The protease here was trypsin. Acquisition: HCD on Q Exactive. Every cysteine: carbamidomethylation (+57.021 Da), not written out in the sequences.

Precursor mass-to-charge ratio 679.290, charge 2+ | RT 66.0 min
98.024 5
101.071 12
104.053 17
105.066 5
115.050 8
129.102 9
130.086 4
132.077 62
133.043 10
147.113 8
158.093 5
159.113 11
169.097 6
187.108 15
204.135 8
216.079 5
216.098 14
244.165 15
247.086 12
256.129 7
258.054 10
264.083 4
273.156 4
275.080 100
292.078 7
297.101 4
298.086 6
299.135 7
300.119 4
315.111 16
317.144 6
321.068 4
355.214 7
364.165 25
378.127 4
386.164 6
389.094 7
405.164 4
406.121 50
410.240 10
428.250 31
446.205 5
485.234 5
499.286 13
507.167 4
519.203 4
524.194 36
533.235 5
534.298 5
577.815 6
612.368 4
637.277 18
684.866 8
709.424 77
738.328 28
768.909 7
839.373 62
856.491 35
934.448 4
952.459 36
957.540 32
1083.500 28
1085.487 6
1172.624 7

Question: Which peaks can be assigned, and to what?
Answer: {"147.113": "y1 +K", "204.135": "y2 +G", "364.165": "y3 +C", "524.194": "y4 +C", "637.277": "y5 +L", "738.328": "y6 +T", "839.373": "y7 +T", "952.459": "y8 +L", "1083.500": "y9 +M", "275.080": "b2 +NC", "406.121": "b3 +M", "519.203": "b4 +L", "129.102": "y1-H2O", "130.086": "y1-NH3", "187.108": "y2-NH3", "507.167": "y4-NH3", "934.448": "y8-H2O", "258.054": "b2-NH3", "389.094": "b3-NH3", "247.086": "a2", "378.127": "a3", "264.083": "internal CM-CO", "292.078": "internal CM", "321.068": "internal CC", "405.164": "internal CML", "104.053": "imm. M", "133.043": "imm. C(cam)"}

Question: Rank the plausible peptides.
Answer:
#1 NCMLTTLCCGK, 99%
Further peaks fit a co-eluting peptide: VSSQTFPLAPSPK [z=2] - y2 244.165, y4 428.250, y5 499.286, y6 612.368, y7 709.424, y8 856.491, y9 957.540, y11 1172.624